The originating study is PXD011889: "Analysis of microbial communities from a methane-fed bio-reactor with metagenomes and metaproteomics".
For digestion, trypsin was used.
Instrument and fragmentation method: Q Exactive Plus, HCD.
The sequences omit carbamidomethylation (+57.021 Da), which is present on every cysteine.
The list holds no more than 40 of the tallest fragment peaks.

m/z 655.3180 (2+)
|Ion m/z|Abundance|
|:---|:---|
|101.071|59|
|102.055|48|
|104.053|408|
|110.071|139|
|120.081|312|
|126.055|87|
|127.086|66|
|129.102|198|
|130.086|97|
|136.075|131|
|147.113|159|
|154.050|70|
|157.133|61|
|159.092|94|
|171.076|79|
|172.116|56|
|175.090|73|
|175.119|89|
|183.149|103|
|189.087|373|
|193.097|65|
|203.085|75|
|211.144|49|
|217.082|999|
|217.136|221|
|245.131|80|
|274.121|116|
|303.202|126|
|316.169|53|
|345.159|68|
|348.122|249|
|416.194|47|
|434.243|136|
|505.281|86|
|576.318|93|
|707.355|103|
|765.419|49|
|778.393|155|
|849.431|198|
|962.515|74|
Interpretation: SEMLAAMAAMGVK (0.99)
Modified residues: none
Formula: C54H96N14O17S3
Monoisotopic mass: 1308.6240 Da
Precursor error: -1.9 ppm
Backbone bonds with an ion: 10 of 12
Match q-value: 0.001
Residues whose order the peaks leave open: S1-E2, G11-V12
Assigned peaks:
- immonium E, 102.055
- immonium M, 104.053
- y1-18, 129.102
- y1-17, 130.086
- y1, 147.113
- internal AM-28, 175.090
- a2, 189.087
- internal AM, 203.085
- b2, 217.082
- internal ML-28, 217.136
- internal ML, 245.131
- internal AAM, 274.121
- y3, 303.202
- internal MLA, 316.169
- internal AAMA, 345.159
- b3, 348.122
- y4, 434.243
- y5, 505.281
- y6, 576.318
- y7, 707.355
- y8, 778.393
- y9, 849.431
- y10, 962.515